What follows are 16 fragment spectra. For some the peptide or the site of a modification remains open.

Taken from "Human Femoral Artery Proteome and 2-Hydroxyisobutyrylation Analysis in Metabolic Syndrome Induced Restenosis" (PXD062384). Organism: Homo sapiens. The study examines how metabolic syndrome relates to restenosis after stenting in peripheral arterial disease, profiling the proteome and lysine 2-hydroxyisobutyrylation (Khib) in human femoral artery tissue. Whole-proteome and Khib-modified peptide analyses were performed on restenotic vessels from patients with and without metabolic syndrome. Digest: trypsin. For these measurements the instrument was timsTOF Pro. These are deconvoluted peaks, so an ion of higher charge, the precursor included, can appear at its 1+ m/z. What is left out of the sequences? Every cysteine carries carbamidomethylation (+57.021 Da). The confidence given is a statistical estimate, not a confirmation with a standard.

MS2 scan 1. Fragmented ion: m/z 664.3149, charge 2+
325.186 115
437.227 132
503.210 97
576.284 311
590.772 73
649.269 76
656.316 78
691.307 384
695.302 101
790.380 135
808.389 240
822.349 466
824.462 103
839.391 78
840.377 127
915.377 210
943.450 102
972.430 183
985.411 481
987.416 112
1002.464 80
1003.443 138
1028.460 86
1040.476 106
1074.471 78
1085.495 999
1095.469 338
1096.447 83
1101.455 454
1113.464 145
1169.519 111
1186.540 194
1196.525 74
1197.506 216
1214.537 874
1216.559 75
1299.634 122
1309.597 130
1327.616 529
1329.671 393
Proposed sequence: IWHIDNQMDR
Certainty: 40%
Fragment matches:
- b3+, 437.227
- y8+, 1028.460
- y9-H2O+, 1196.525
- y9-NH3+, 1197.506
- y9+, 1214.537
- precursor+, 1327.616

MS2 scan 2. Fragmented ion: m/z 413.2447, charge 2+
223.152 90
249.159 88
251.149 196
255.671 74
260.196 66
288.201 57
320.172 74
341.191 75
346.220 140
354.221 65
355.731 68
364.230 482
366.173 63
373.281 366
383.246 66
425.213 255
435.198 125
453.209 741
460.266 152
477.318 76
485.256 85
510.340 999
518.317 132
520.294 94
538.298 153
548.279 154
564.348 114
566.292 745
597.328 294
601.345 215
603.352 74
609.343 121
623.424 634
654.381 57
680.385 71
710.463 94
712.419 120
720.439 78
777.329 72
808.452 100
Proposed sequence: DSLHLLK
Certainty: 85%
Calculated monoisotopic mass: 824.4756 Da
Bond coverage: 5 of 6
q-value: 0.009
Stretches of unproven order: L6-K7
Fragment matches:
- int(LH), 251.149
- y4++, 255.671
- y2+, 260.196
- y6++, 355.731
- y3+, 373.281
- a4+, 425.213
- b4-H2O+, 435.198
- b4+, 453.209
- int(LHLL), 477.318
- y4+, 510.340
- a5+, 538.298
- b5-H2O+, 548.279
- b5+, 566.292
- y5+, 623.424
- y6+, 710.463

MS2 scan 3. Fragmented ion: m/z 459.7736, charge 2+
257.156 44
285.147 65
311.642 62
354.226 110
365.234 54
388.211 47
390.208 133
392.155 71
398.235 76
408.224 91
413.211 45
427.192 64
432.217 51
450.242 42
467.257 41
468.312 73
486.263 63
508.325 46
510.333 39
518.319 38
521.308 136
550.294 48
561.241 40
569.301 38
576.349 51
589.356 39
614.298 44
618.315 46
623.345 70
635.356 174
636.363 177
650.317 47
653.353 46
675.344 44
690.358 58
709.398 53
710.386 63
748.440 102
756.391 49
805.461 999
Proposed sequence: IGLNLFNK
Certainty: 90%
Calculated monoisotopic mass: 917.5335 Da
Bond coverage: 5 of 7
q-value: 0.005
Stretches of unproven order: F6-K8
Fragment matches:
- b4+, 398.235
- y3+, 408.224
- y4+, 521.308
- y5-NH3+, 618.315
- y5+, 635.356
- y6+, 748.440
- y7+, 805.461

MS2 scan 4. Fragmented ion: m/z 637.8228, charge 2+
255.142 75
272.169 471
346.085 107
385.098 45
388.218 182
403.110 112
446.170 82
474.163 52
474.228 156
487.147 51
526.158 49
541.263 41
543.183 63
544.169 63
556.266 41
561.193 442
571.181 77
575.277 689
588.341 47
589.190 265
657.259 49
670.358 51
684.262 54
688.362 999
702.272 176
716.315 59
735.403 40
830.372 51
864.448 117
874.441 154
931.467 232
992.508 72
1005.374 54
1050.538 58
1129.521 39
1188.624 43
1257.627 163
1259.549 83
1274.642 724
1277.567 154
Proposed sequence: no peptide assigned

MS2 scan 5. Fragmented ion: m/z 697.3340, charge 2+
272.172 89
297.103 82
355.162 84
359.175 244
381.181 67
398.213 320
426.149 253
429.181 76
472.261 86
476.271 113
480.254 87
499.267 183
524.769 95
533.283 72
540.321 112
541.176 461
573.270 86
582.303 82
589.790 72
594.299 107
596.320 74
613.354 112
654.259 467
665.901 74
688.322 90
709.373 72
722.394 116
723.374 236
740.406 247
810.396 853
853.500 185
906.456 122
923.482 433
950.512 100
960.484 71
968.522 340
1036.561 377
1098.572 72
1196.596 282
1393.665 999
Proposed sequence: unassigned

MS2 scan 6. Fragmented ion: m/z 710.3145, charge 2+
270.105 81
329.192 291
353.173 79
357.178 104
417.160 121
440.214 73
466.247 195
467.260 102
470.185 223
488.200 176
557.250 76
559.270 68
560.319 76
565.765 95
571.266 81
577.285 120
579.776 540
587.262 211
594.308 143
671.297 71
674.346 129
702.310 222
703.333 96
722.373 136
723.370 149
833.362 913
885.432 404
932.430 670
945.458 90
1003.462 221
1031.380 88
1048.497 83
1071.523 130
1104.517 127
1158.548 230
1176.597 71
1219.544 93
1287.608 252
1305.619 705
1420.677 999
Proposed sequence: AEDTALYYCAKD
Certainty: 55%
Fragment matches:
- b4+, 417.160
- b5-H2O+, 470.185
- b5+, 488.200
- y7+, 932.430
- y8+, 1003.462
- y9+, 1104.517
- y10+, 1219.544

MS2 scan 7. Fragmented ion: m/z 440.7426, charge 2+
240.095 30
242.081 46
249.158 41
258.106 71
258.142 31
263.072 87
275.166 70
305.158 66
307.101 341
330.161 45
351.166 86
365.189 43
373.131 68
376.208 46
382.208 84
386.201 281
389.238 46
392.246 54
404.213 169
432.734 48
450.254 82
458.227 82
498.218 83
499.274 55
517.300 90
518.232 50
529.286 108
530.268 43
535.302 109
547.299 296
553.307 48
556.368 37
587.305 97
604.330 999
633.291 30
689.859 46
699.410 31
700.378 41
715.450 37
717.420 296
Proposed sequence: YLSLEQK
Certainty: 95%
Calculated monoisotopic mass: 879.4702 Da
Bond coverage: 5 of 6
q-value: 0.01
Stretches of unproven order: Q6-K7
Fragment matches:
- a2+, 249.158
- int(EQ), 258.106
- y2-NH3+, 258.142
- y2+, 275.166
- y3-H2O+, 386.201
- y3+, 404.213
- int(SLEQ), 458.227
- y4+, 517.300
- y5-NH3+, 587.305
- y5+, 604.330
- y6-H2O+, 699.410
- y6-NH3+, 700.378
- y6+, 717.420

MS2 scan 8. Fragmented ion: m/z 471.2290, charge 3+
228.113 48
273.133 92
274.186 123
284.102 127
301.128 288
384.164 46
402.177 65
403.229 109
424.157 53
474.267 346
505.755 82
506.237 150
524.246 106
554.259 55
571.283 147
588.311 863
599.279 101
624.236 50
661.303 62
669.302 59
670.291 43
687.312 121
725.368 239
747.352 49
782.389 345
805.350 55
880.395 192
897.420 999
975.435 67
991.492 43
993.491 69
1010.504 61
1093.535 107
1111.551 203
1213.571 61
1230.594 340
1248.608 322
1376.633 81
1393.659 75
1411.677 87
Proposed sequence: no reliable match

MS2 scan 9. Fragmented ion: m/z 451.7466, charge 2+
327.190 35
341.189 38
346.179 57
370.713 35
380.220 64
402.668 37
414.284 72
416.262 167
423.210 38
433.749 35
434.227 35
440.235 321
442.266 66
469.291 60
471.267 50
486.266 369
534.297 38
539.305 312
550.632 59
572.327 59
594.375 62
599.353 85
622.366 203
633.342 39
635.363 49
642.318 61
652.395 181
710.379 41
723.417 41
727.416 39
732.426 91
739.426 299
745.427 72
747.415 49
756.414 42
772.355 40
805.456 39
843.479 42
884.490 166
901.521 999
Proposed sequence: YSLVHQR
Certainty: 90%
Calculated monoisotopic mass: 901.4770 Da
Bond coverage: 4 of 6
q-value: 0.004
Stretches of unproven order: H5-R7
Fragment matches:
- b3-H2O+, 346.179
- y3-NH3+, 423.210
- y3+, 440.235
- y4+, 539.305
- y5-NH3+, 635.363
- y5+, 652.395
- y6+, 739.426

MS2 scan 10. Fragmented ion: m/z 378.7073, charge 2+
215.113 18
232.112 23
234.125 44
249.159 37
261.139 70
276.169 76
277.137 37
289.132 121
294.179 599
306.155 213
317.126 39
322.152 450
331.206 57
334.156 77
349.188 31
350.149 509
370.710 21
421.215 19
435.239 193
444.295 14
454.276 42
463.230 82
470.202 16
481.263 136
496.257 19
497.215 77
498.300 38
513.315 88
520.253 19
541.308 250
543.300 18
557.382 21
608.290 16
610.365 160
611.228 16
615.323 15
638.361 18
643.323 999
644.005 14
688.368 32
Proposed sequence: no confident match

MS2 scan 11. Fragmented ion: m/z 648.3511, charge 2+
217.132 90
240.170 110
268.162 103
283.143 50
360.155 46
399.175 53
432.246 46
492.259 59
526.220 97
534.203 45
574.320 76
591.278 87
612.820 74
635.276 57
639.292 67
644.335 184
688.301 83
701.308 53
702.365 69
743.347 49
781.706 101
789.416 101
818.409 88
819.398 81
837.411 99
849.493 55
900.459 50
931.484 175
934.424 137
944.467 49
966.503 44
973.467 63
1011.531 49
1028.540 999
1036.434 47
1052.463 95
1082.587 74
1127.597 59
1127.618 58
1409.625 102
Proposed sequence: not identified

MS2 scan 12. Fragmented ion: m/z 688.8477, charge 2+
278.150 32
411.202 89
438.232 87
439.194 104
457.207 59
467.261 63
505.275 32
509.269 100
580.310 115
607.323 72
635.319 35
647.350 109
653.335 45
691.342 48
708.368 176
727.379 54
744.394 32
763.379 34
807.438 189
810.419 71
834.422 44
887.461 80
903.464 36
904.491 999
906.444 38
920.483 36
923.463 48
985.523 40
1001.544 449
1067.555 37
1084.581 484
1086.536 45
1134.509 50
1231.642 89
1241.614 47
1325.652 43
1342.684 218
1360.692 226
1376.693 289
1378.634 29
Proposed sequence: unassigned

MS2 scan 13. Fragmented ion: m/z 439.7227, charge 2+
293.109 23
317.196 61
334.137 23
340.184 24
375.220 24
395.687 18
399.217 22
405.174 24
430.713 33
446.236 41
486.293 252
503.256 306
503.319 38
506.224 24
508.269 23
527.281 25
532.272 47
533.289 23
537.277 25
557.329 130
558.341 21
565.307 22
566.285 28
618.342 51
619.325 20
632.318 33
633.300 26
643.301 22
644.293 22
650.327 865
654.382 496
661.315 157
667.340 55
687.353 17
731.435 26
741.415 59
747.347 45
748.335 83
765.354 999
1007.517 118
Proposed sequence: IDFGEAAR
Certainty: 99%
Calculated monoisotopic mass: 877.4294 Da
Bond coverage: 6 of 7
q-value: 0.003
Stretches of unproven order: A7-R8
Fragment matches:
- y3+, 317.196
- precursor-H2O++, 430.713
- y4+, 446.236
- y5+, 503.256
- y6-H2O+, 632.318
- b6+, 633.300
- y6+, 650.327
- y7-H2O+, 747.347
- y7-NH3+, 748.335
- y7+, 765.354

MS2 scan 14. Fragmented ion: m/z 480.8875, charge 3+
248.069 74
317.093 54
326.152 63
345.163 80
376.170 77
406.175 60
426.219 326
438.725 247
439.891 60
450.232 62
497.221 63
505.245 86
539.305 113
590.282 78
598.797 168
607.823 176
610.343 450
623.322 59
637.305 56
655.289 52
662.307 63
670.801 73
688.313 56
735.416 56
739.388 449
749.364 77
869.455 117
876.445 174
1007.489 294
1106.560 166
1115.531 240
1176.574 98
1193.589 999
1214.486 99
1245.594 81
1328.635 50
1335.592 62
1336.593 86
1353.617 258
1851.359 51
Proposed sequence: no confident match

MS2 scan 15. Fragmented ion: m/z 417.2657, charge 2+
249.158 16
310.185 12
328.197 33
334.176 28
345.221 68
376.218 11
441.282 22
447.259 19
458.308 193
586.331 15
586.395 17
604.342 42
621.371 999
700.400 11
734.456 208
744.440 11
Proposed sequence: VIYLGLR
Certainty: 85%
Calculated monoisotopic mass: 832.5171 Da
Bond coverage: 4 of 6
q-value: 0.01
Stretches of unproven order: G5-R7
Fragment matches:
- y3-NH3+, 328.197
- int(YLG), 334.176
- y3+, 345.221
- b3+, 376.218
- y4-NH3+, 441.282
- int(IYLG), 447.259
- y4+, 458.308
- y5-NH3+, 604.342
- y5+, 621.371
- y6+, 734.456

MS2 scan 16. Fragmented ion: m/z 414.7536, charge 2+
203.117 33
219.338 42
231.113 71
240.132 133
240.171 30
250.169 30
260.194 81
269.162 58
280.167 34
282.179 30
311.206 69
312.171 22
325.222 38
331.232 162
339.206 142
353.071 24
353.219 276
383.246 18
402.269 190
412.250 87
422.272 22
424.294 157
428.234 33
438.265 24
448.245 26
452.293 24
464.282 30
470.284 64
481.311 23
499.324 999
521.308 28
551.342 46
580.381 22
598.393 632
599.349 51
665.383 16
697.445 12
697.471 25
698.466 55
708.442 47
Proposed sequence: MVVPAALK
Certainty: 95%
Calculated monoisotopic mass: 827.4939 Da
Bond coverage: 6 of 7
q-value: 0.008
Stretches of unproven order: L7-K8
Fragment matches:
- b2+, 231.113
- int(PAA), 240.132
- y5++, 250.169
- y2+, 260.194
- b3-H2O+, 312.171
- y3+, 331.232
- int(PAAL), 353.219
- y4+, 402.269
- y5+, 499.324
- y6+, 598.393
- y7+, 697.471